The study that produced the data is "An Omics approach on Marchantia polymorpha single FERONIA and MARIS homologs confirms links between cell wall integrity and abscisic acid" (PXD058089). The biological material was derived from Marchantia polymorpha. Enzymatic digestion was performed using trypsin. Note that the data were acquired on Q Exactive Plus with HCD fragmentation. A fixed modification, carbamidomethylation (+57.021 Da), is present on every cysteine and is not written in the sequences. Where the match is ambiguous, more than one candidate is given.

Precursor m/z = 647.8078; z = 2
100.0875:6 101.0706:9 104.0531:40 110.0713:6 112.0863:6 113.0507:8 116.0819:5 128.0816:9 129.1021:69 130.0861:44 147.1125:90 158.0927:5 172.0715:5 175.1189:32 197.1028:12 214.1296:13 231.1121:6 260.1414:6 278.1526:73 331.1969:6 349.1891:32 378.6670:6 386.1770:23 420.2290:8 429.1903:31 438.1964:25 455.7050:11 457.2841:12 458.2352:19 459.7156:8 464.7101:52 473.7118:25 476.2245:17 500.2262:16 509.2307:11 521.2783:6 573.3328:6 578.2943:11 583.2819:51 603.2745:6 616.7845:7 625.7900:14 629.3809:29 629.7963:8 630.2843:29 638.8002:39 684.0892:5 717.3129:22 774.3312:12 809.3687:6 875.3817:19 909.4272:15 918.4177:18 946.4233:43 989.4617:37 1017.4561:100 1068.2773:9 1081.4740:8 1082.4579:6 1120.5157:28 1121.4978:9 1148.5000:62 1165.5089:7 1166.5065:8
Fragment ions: 1017.4561 b(11), 147.1125 y(1), 278.1526 y(2), 129.1021 y(1)-H2O, 1148.5000 b(12), 464.7101 b(10)-H2O++, 130.0861 y(1)-NH3, 946.4233 b(10), 104.0531 imm M, 638.8002 prec-H2O++, 989.4617 a(11), 349.1891 y(3), 429.1903 b(9)-H2O++, 438.1964 b(9)++, 473.7118 b(10)++, 386.1770 b(4), 717.3129 b(7), 875.3817 b(9), 500.2262 b(11)-H2O++, 909.4272 y(9), 214.1296 b(2), 197.1028 b(2)-NH3, 774.3312 b(8), 578.2943 y(6), 509.2307 b(11)++, 1081.4740 y(11), 420.2290 y(4), 378.6670 b(8)-H2O++, 521.2783 y(5), 260.1414 y(2)-H2O, 112.0863 imm R-NH3
Rank 1: GRGDTTEGTAAMK
How sure: 99%
PTMs: none | Calculated monoisotopic mass: 1293.5983 Da | Precursor error: +2.1 ppm | Explained intensity: 70% | Backbone bonds with an ion: 8 of 12 | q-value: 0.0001 | Measured neutral mass: 1293.601 Da